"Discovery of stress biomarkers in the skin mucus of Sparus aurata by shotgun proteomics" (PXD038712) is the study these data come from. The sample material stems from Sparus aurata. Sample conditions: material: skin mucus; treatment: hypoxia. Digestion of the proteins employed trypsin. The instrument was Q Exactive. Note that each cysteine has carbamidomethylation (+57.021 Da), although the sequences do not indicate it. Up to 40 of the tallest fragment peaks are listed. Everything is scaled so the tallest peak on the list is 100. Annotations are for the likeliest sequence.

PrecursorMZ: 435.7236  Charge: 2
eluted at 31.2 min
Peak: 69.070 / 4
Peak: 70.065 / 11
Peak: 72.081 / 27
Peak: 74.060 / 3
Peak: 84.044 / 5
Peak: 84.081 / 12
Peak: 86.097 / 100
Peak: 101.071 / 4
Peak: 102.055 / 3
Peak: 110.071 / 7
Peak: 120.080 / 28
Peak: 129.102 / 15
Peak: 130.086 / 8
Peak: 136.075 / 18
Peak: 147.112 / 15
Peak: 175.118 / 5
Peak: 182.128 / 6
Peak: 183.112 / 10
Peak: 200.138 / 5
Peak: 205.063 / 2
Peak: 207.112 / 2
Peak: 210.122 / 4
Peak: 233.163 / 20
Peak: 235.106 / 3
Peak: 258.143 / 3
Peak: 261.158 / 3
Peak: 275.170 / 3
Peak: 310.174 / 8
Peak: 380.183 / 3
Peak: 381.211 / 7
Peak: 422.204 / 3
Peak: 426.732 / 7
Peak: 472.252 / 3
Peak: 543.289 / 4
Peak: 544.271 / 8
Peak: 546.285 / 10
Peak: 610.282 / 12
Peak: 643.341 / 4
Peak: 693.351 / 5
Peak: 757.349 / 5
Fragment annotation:
T immonium	74.060
Q-NH3 immonium	84.044
K-NH3 immonium	84.081
L/I immonium	86.097
Q immonium	101.071
F immonium	120.080
y1-H2O	129.102
y1-NH3	130.086
y1	147.112
int FS-CO	207.112
a2	233.163
int FS	235.106
y2-NH3	258.143
b2	261.158
y2	275.170
y3	422.204
y5-CH4SO	546.285
y5	610.282
y6-CH4SO	693.351
y6	757.349
Proposed sequence: IFSTM[+15.9949]QK 99%
Precursor error: +1.1 ppm
Bonds covered: 5 of 6
Taxon: Sparus aurata
Observed mass: 869.433 Da
Stretches of unproven order: S3-T4